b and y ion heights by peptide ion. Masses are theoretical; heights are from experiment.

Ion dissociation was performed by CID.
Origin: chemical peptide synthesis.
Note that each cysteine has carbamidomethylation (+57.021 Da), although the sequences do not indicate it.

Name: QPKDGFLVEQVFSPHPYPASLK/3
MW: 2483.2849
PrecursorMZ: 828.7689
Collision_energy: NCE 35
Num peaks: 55
235.124 2 b4^2+
258.163 2 y5^2+
260.197 2 y2
337.169 2 b6^2+
347.229 7 y3
354.214 1 b3
388.221 5 y7^2+
393.711 1 b7^2+
418.266 2 y4
443.245 2 b8^2+
456.751 24 y8^2+
469.241 6 b4
505.277 27 y9^2+
507.766 7 b9^2+
515.319 35 y5
526.262 3 b5
548.793 22 y10^2+
621.330 4 b11^2+
622.327 27 y11^2+
671.861 18 y12^2+
673.330 12 b6
678.382 7 y6
694.864 8 b12^2+
735.891 24 y13^2+
738.380 24 b13^2+
775.435 93 y7
786.414 15 b7
800.412 100 y14^2+
849.946 39 y15^2+
855.436 4 b15^2+
885.483 3 b8
903.962 4 b16^2+
906.488 27 y16^2+
912.494 22 y8
980.022 26 y17^2+
985.494 15 b17^2+
1008.533 50 y18^2+
1009.547 77 y9
1014.525 18 b9
1034.020 9 b18^2+
1066.047 15 y19^2+
1069.539 6 b19^2+
1096.579 43 y10
1130.094 91 y20^2+
1142.584 11 b10
1169.597 12 b21^2+
1178.620 4 y21^2+
1241.652 2 b11
1243.647 44 y11
1342.715 5 y12
1388.721 2 b12
1470.774 2 y13
1475.753 1 b13
1599.817 3 y14
1709.865 1 b15

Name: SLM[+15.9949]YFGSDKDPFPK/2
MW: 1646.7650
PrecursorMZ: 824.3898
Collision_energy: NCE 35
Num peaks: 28
244.166 8 y2
348.159 1 b3
391.234 1 y3
488.287 62 y4
511.222 1 b4
580.750 1 b10^2+
603.314 2 y5
629.276 1 b11^2+
650.814 1 y11^2+
658.291 2 b5
702.811 1 b12^2+
715.312 3 b6
724.332 6 y12^2+
731.409 7 y6
751.337 1 b13^2+
802.344 4 b7
846.436 1 y7
917.371 3 b8
933.468 2 y8
990.489 8 y9
1045.466 2 b9
1137.557 4 y10
1160.493 100 b10
1257.546 1 b11
1300.621 3 y11
1404.614 10 b12
1447.656 1 y12
1501.667 1 b13

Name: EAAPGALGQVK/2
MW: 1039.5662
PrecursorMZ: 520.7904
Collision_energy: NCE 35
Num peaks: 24
147.113 1 y1
201.087 2 b2
246.181 2 y2
272.124 6 b3
308.195 1 y6^2+
336.706 1 y7^2+
369.177 1 b4
374.240 1 y3
385.232 100 y8^2+
420.751 18 y9^2+
426.198 1 b5
431.261 14 y4
456.269 1 y10^2+
497.235 1 b6
544.345 18 y5
610.320 1 b7
615.382 2 y6
667.341 1 b8
672.404 4 y7
769.457 30 y8
795.400 1 b9
840.494 2 y9
894.468 1 b10
911.531 1 y10

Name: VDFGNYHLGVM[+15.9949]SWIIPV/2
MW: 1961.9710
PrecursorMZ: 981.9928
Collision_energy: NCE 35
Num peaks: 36
328.223 4 y3
362.171 1 b3
419.193 1 b4
441.307 1 y4
502.235 1 b9^2+
533.235 1 b5
625.287 1 b11^2+
627.386 1 y5
634.347 1 y11^2+
696.299 1 b6
714.419 1 y6
761.843 6 b13^2+
772.900 1 y13^2+
801.411 4 y14^2+
833.358 2 b7
861.454 17 y7
874.927 100 b15^2+
874.945 100 y15^2+
923.453 5 b16^2+
932.459 1 y16^2+
946.442 2 b8
960.522 1 y8
1003.463 1 b9
1017.544 1 y9
1102.532 2 b10
1130.628 1 y10
1249.567 2 b11
1267.687 1 y11
1336.599 1 b12
1430.750 1 y12
1522.678 2 b13
1544.793 1 y13
1601.814 1 y14
1635.762 10 b14
1748.846 42 b15
1748.883 42 y15